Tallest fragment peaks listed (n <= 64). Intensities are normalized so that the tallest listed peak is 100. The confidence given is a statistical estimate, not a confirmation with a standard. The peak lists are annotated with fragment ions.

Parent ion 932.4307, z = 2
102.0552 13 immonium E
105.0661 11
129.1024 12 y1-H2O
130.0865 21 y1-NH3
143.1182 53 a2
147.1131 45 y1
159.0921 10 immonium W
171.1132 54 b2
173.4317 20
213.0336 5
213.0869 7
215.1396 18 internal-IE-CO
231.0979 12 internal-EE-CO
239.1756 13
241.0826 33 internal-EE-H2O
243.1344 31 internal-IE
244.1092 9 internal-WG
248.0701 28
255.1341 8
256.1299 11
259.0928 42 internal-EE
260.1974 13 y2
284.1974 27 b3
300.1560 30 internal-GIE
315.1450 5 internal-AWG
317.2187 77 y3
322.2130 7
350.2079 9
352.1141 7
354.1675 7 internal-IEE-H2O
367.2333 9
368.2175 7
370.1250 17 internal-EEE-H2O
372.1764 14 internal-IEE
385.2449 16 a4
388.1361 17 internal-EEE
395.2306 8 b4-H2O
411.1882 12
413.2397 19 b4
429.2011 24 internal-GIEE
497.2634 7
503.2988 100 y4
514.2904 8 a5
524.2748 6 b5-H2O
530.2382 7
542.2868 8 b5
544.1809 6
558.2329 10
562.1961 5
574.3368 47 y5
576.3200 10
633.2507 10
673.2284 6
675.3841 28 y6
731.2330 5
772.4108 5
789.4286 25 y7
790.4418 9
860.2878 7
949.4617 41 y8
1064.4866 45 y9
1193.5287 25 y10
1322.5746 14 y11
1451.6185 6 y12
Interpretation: IGIEEEEDC[+57.0215]NTAWGIK, very high
Modifications: carbamidomethylation on C9; Chemical formula: C79H122N20O30S; Monoisotopic mass: 1862.8356 Da; Error: +6.0 ppm; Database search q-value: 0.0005; Order not shown by the fragments: I1-G2

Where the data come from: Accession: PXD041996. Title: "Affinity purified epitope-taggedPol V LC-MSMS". The sample was prepared from Arabidopsis thaliana. Sample conditions: strain: T87 cell line; material: cultured cells; genotype: stably expressing 3xFLAG-10xHis-NRPE1 and GFP; extract: anti-FLAG affinity purified Pol V complex; medium: JPL3 medium. Proteins were digested with trypsin. Acquired on Q Exactive with HCD.